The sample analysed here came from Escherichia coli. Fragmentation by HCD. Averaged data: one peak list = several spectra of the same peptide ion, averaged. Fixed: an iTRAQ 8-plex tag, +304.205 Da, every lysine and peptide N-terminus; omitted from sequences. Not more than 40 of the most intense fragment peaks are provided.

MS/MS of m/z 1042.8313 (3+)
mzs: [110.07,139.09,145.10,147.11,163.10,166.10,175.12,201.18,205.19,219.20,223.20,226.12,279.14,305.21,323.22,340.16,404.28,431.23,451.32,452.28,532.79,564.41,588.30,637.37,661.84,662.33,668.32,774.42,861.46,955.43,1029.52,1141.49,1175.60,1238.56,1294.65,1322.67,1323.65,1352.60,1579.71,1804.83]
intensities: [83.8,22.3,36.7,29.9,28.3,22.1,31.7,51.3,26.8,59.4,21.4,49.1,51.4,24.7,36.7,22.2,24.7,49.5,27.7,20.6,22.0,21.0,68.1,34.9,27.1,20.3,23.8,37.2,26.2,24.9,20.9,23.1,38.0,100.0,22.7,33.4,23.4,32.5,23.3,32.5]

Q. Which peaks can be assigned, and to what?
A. H immonium 110.07, y_1 175.12, int PQ 226.12, cleaved tag 305.21, int PQGG 340.16, b_5++ 431.23, b_1 452.28, b_7++ 588.30, b_3 637.37, b_8++ 661.84, y_5 668.32, b_4 774.42, b_5 861.46, y_8 955.43, b_6-H2O 1029.52, y_10 1141.49, b_7 1175.60, y_11 1238.56, b_8 1322.67, y_12 1352.60, y_15 1579.71, y_17 1804.83

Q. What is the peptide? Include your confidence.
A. FGQHSWQFPQGGINPGESAEQAMYR
Reliability: 99%